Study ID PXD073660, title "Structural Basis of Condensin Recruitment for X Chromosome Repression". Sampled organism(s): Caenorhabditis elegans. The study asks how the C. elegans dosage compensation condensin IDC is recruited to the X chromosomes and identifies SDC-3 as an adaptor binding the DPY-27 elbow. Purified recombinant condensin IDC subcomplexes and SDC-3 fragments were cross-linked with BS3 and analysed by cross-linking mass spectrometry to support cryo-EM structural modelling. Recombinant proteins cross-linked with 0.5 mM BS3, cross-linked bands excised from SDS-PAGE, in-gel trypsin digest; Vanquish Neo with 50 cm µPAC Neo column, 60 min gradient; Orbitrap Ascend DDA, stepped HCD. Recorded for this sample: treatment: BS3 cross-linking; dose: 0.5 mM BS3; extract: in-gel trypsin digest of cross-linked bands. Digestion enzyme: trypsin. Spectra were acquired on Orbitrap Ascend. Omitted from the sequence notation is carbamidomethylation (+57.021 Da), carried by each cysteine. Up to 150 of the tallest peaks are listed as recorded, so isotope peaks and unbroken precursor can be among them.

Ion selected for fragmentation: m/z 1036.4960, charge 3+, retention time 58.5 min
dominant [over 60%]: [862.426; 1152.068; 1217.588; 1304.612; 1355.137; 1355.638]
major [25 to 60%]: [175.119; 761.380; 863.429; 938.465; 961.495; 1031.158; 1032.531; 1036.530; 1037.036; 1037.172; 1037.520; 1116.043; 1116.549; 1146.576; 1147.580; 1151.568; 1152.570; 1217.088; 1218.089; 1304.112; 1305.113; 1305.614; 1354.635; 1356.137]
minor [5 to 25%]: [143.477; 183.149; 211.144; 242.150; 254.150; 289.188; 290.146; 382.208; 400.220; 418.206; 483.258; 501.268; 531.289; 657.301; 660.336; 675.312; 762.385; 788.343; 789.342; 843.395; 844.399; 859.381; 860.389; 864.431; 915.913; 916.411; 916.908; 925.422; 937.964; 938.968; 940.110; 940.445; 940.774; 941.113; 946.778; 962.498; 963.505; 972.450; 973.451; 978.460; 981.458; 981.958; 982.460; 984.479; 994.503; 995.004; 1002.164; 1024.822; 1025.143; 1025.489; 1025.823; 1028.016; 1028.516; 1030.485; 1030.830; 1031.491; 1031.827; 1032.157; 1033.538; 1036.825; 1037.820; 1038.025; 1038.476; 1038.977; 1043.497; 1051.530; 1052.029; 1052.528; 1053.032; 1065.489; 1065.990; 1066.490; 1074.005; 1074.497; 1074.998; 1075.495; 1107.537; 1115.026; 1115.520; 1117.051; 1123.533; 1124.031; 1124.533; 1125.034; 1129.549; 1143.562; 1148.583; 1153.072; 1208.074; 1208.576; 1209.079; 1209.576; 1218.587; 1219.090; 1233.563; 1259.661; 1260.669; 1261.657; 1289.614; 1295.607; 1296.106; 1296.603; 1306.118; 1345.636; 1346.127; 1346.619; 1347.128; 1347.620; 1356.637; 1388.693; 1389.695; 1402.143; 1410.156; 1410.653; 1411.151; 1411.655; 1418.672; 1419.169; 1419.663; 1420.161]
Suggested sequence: none found